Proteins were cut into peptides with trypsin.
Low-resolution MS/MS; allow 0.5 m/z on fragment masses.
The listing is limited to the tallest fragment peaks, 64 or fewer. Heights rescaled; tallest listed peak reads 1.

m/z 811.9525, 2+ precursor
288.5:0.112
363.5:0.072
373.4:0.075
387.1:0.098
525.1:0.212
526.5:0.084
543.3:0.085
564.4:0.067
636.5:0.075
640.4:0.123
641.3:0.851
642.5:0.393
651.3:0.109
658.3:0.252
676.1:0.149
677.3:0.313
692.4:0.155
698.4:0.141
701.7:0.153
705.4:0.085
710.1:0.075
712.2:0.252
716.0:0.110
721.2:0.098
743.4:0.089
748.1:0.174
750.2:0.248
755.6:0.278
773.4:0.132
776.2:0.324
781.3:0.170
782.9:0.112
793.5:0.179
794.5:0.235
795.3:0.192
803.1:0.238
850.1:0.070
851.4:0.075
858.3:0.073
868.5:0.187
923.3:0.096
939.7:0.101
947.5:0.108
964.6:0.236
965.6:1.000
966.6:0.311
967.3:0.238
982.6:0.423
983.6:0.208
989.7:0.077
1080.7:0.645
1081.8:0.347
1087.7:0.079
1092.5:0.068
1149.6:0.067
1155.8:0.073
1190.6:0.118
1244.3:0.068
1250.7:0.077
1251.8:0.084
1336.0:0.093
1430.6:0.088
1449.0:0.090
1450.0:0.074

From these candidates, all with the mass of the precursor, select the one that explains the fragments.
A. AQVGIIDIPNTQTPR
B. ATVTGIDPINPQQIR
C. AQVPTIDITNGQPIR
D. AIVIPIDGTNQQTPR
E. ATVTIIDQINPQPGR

B
The counts of b and y ions that match are 6 for A, 15 for B, 6 for C, 5 for D and 6 for E.

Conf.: 0.99
Fragment assignments: y_8 at 965.6, y_5 at 641.3, y_9 at 1080.7, b_10 at 982.6, y_5 13C at 642.5, y_9 13C at 1081.8, y_8 13C at 966.6, y_6 or b_8 at 755.6, b_7 at 658.3, prec-H2O^2 at 803.1, b_10-H2O at 964.6, b_10 13C at 983.6, y_7 or b_9 at 868.5, b_7-H2O at 640.4, b_12-NH3 at 1190.6, y_2 at 288.5, b_14 at 1449.0, b_6 at 543.3, y_11 at 1250.7, b_4 at 373.4, b_14 13C at 1450.0